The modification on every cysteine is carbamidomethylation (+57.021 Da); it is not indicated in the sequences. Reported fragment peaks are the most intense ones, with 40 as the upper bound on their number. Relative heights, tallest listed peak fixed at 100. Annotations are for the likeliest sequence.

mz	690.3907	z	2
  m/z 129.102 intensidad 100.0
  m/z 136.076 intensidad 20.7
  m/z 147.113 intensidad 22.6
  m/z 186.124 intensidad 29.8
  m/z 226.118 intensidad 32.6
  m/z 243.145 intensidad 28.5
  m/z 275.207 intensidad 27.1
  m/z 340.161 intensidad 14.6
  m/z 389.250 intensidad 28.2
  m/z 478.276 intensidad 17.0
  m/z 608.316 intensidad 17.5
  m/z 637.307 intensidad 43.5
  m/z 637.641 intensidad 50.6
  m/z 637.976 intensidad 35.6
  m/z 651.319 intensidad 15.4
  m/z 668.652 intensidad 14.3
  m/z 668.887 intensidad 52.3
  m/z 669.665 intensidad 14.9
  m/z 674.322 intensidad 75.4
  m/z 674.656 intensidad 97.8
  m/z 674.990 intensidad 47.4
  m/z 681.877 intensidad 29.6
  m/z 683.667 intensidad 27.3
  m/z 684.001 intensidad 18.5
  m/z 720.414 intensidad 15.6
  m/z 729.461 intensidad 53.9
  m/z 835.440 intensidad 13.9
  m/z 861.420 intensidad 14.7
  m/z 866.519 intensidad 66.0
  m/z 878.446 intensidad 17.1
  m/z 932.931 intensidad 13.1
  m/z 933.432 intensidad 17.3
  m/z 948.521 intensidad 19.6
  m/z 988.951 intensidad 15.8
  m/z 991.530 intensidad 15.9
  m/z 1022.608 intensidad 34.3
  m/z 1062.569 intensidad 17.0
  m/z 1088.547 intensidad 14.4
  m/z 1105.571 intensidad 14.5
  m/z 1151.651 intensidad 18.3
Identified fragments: 147.113 [y1 +K]; 275.207 [y2 +K]; 389.250 [y3 +N]; 729.461 [y7]; 866.519 [y8 +H]; 1022.608 [y10 +GV]; 1151.651 [y11 +E]; 651.319 [b6]; 878.446 [b9 +GGL]; 991.530 [b10 +I]; 1105.571 [b11 +N]; 129.102 [y1-H2O]; 340.161 [b3-H2O]; 861.420 [b9-NH3]; 1088.547 [b11-NH3]; 681.877 [prec-NH3++]
ID: (+43.01)-GKEGVHGGLINKK - very strong, 99%
Modified residues: carbamylation on the N-terminus | Molecular formula: C59H102N20O18 | Calculated mass: 1378.7681 Da | Matched intensity: 40% | Bonds covered: 8 of 12 | From protein: Profilin-1 (PFN1, P07737) | Organism: Homo sapiens | Measured neutral mass: 1378.767 Da | Residues the ladder does not order: G1-K2, G4-V5, G7-L9

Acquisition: Source organism: Homo sapiens. Conditions of this sample: clinical group: histologically normal; time: adult; material: natural killer cells; extract: basic reversed-phase peptide fractionation; method: basic reversed-phase fractionation, LTQ Orbitrap Elite; fraction: 22. Fragmentation mode: HCD.